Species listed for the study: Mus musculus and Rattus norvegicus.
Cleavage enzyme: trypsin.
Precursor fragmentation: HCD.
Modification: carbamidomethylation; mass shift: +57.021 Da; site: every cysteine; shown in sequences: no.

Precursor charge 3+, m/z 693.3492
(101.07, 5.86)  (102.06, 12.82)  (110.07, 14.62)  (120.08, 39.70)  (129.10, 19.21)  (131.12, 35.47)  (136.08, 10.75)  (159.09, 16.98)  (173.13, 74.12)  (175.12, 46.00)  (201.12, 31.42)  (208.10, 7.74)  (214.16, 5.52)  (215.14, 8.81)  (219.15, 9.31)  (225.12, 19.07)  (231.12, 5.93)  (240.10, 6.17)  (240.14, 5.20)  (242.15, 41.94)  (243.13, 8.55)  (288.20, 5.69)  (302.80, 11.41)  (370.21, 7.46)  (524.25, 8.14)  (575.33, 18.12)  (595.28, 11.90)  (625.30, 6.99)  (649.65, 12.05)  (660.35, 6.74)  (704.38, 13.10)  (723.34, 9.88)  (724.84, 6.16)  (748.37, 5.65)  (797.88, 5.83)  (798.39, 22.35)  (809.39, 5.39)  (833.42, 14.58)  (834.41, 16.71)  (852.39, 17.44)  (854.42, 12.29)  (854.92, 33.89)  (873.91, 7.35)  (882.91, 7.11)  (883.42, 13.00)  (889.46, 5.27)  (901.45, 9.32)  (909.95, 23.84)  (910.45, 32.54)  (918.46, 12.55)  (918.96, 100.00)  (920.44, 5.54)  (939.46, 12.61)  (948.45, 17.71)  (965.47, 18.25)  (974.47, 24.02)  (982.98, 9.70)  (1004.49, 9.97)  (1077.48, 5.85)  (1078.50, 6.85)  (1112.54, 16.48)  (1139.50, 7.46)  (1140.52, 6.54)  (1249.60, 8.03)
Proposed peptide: SLLEEEKHFIEQASFDR
How sure: firm
Modifications: none | Theoretical neutral mass: 2077.0116 Da | Share of listed intensity explained: 37% | Bonds covered: 10 of 16 | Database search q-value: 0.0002 | Neutral mass: 2077.026 Da | Order not fixed by the main ion series: S1-L2, E4-K7, S14-D16
Ion assignments: immonium Q 101.07 | immonium E 102.06 | immonium H 110.07 | immonium F 120.08 | a(2)+ 173.13 | y(1)+ 175.12 | b(2)+ 201.12 | y(4)+ 524.25 | y(5)+ 595.28 | y(10)++ 625.30 | y(6)+ 723.34 | y(13)-H2O++ 809.39 | y(7)+ 852.39 | y(14)-H2O++ 873.91 | y(14)++ 882.91 | y(14)++ isotope 883.42 | y(15)++ 939.46 | y(8)-NH3+ 948.45 | y(8)+ 965.47 | y(9)+ 1112.54 | y(10)+ 1249.60
Probable co-eluting peptide: LQQLFRDVEDEETWIR, charge 3, m/z 693.02; its peaks: b(2)+ 242.15 | y(2)+ 288.20 | b(3)+ 370.21 | y(4)+ 575.33 | y(5)+ 704.38 | y(6)+ 833.42 | y(8)+ 1077.48